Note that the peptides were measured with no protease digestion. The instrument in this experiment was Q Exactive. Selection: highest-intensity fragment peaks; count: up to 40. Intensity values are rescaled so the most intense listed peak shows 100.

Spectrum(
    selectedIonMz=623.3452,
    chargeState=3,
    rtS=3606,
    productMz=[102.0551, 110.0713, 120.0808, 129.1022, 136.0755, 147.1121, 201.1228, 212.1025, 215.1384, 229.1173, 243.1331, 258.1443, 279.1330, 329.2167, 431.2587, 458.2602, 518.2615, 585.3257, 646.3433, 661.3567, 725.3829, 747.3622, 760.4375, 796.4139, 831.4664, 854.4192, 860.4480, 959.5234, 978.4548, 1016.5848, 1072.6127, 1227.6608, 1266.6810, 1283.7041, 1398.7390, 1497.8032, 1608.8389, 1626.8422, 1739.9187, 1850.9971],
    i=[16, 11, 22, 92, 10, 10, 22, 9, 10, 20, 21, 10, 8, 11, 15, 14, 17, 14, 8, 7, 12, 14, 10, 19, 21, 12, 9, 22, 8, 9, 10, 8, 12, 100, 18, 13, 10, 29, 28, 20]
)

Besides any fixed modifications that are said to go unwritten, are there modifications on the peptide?
No.

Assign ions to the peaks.
y1 +K: 147.1121
y5: 661.3567
y6 +V: 760.4375
y7 +A: 831.4664
y8 +Q: 959.5234
y9 +I: 1072.6127
y11 +PN: 1283.7041
y12 +D: 1398.7390
y13 +V: 1497.8032
y14 +E: 1626.8422
y15 +L: 1739.9187
b5: 585.3257
b7 +PN: 796.4139
y1-H2O: 129.1022
y2-H2O: 258.1443
y11-NH3: 1266.6810
y14-H2O: 1608.8389
internal-EV-CO: 201.1228
internal-PN: 212.1025
internal-LE-CO: 215.1384
internal-EV: 229.1173
internal-LE: 243.1331
imm(E): 102.0551

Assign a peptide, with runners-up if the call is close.
  KLEVDPNIQAVRTQEK - confident

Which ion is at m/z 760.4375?
mz=760.4375; ion=y6; description=the last 6 residues (VRTQEK), charge 1+

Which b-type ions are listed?
b5 and b7.

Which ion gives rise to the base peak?
It is y11 at m/z 1283.7041: the last 11 residues (PNIQAVRTQEK), charge 1+.

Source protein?
Keratin, type II cytoskeletal 8 (Krt8, P11679), residues 83 to 98.